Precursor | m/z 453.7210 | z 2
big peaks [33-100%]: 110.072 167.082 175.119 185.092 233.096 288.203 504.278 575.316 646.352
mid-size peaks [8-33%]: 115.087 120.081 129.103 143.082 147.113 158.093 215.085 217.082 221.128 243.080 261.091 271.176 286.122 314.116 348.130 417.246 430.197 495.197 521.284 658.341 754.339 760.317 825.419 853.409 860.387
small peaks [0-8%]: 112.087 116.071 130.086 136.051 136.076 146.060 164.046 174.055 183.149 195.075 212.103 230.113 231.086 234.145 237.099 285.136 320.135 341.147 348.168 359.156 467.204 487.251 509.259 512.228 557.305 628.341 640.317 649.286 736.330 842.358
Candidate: EMAASEIR (secure)
Modified residues: none
Elemental formula: C36H63N11O14S
Theoretical neutral mass: 905.4277 Da
Error: -0.2 ppm
Explained intensity: 53%
Stretches of unproven order: E1-M2
Matched peaks:
175.119 y1
288.203 y2
417.246 y3
504.278 y4
575.316 y5
646.352 y6
261.091 b2
158.093 y1-NH3
271.176 y2-NH3
487.251 y4-NH3
557.305 y5-H2O
628.341 y6-H2O
243.080 b2-H2O
314.116 b3-H2O
233.096 a2
115.087 AA-CO internal
143.082 AA internal
212.103 AAS-H2O internal
217.082 SE internal
230.113 AAS internal
359.156 AASE internal
112.087 imm(R-NH3)

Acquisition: The study's record names Spodoptera frugiperda and Trichoplusia ni. Experimental condition: strain: Sf21; material: cells; extract: tryptic peptides, high pH reversed-phase prefractionated; method: MaxQuant Andromeda peak list, HCD FTMS. Peptides were produced with trypsin as the protease. Processing: isotope clusters collapsed and converted to charge 1; other peaks left as measured.